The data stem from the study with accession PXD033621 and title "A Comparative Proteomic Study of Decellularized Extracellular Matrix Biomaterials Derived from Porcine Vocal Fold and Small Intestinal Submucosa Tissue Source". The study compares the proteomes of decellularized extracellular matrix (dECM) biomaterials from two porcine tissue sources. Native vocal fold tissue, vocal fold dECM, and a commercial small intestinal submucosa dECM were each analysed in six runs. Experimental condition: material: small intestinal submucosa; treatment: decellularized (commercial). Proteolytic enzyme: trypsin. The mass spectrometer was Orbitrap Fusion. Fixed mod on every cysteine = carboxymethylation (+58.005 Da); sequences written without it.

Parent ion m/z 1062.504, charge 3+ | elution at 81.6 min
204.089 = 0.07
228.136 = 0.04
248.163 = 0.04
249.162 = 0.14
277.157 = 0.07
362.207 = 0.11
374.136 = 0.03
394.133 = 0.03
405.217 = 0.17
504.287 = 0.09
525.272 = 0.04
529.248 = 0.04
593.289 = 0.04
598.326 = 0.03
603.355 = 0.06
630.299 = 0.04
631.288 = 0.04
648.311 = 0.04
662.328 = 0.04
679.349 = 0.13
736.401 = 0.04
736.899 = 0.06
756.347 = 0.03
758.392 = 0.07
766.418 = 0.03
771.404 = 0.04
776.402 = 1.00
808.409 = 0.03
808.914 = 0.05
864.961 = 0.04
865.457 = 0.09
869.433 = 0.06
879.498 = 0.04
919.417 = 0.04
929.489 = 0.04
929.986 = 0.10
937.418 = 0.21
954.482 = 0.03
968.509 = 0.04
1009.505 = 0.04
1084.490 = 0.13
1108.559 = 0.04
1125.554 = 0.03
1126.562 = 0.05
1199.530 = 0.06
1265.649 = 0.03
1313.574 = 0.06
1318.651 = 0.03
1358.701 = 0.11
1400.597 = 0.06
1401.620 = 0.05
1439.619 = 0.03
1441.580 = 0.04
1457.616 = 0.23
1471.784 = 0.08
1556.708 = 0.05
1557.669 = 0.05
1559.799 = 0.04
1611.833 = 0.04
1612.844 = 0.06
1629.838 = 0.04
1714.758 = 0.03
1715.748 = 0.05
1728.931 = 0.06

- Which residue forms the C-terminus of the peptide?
  Residue: lysine (K).

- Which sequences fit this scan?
  YIQVVYLHNNNISAVGSNDFCPPGYNTK - 99%

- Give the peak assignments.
  int(QV) = 228.136 | y2 = 248.163 | a2 = 249.162 | b2 = 277.157 | y3 = 362.207 | int(GSND) = 374.136 | b3 = 405.217 | b4 = 504.287 | y4 = 525.272 | int(PPGYN) = 529.248 | b5 = 603.355 | int(PPGYNT) = 630.299 | y6-NH3 = 662.328 | y6 = 679.349 | b12²⁺ = 736.401 | b12²⁺ isotope = 736.899 | y7-H2O = 758.392 | b6 = 766.418 | b13-NH3²⁺ = 771.404 | y7 = 776.402 | b15²⁺ = 864.961 | b7 = 879.498 | y8 = 937.418 | y9 = 1084.490 | b11 = 1358.701 | y12 = 1400.597 | y13 = 1457.616 | b12 = 1471.784 | b14-H2O = 1611.833 | b14-H2O isotope = 1612.844 | y16 = 1714.758 | y16 isotope = 1715.748 | b15 = 1728.931